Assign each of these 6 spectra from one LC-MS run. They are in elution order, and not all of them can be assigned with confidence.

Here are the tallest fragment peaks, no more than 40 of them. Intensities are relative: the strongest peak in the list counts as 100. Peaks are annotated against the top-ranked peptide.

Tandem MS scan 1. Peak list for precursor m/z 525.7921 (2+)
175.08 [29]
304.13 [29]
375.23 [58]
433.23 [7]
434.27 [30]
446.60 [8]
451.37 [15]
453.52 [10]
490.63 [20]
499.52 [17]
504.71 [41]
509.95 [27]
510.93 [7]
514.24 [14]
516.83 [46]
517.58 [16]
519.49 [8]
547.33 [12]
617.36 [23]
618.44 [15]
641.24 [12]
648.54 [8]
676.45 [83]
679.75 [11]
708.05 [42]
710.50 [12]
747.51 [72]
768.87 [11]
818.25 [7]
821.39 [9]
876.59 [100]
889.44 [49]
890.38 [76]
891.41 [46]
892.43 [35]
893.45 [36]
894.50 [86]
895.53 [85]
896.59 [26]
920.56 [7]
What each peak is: nothing assigned
Possible peptides: no peptide assigned

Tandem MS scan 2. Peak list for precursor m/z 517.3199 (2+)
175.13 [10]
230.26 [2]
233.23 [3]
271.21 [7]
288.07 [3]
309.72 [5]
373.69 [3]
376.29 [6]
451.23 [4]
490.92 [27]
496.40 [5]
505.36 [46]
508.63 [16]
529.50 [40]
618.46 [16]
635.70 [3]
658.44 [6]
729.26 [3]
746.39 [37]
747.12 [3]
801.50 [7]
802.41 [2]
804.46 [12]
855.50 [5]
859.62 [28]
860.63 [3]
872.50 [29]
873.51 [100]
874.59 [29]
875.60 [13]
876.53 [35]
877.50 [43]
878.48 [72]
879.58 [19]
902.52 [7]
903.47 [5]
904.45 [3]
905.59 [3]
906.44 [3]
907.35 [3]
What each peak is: nothing assigned
Possible peptides: no reliable match

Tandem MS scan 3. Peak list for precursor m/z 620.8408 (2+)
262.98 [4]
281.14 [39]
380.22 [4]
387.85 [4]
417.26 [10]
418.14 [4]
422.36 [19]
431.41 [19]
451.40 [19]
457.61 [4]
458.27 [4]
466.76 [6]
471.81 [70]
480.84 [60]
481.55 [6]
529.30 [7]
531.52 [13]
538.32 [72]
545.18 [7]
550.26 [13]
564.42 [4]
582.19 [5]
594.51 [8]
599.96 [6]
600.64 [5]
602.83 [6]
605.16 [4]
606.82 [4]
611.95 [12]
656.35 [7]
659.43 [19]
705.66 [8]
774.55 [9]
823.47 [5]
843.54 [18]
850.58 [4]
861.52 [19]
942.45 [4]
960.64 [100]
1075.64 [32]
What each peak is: nothing assigned
Possible peptides: no peptide assigned

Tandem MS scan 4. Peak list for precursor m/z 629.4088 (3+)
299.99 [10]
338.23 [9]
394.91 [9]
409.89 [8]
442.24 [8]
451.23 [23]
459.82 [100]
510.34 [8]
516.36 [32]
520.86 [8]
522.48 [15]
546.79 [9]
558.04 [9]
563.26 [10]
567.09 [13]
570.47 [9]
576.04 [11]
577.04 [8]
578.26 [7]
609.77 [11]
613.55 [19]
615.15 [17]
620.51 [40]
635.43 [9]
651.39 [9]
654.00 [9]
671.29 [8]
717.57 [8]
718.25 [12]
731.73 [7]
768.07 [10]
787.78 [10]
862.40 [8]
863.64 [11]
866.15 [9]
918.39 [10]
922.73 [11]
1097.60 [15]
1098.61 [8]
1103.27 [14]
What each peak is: nothing assigned
Possible peptides: no reliable match

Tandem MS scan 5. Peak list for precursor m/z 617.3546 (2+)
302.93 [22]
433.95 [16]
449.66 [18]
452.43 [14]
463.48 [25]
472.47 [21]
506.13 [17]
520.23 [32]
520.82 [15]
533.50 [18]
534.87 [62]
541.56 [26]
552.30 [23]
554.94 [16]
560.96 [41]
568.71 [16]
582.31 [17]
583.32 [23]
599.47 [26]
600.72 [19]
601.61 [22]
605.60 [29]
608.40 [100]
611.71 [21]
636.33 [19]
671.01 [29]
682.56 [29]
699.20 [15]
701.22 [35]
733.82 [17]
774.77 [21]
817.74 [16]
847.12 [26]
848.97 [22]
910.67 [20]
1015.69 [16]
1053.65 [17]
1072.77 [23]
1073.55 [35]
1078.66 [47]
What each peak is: nothing assigned
Possible peptides: unassigned

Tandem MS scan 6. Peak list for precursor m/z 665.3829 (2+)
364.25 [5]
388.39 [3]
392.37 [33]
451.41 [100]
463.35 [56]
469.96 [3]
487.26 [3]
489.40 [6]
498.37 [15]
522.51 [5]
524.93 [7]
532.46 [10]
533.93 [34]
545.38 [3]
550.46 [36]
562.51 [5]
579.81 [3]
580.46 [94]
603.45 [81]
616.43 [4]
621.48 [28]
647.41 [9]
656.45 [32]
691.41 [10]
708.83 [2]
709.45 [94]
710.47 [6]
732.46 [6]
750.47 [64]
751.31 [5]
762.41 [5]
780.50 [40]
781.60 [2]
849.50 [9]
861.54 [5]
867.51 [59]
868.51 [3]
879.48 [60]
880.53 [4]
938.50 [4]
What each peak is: nothing assigned
Possible peptides: none found

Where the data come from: The material is from Mus musculus. Proteomics part of a multi-omics study of retinal aging across nine genetically diverse mouse strains (C57BL/6J, 129S1/SvImJ, NZO/HlLtJ, WSB/EiJ, CAST/EiJ, PWK/PhJ, NOD/ShiLtJ, A/J, BALB/cJ) at 4, 12 and 18+ months in both sexes. Retinal samples were randomized into TMTpro 16-plex multiplexes with a pooled carrier channel, so each run mixes strains and ages. Half retinas extracted in methanol:acetonitrile:water, protein pellets resolubilized, reduced, alkylated, trypsin digested, C18 cleaned, TMTpro 16-plex labelled with pooled carrier; nanoLC 180 min on Orbitrap Eclipse with FAIMS, SPS MS3 real-time search, positive mode. Recorded for this sample: material: retina; mixed conditions: nine mouse strains at 4, 12 and 18 months, both sexes, plus pooled carrier channel. Digestion: trypsin. The measurements used Orbitrap Eclipse as the mass spectrometer and CID for fragmentation. Expect fragment mass errors of up to 0.5 m/z.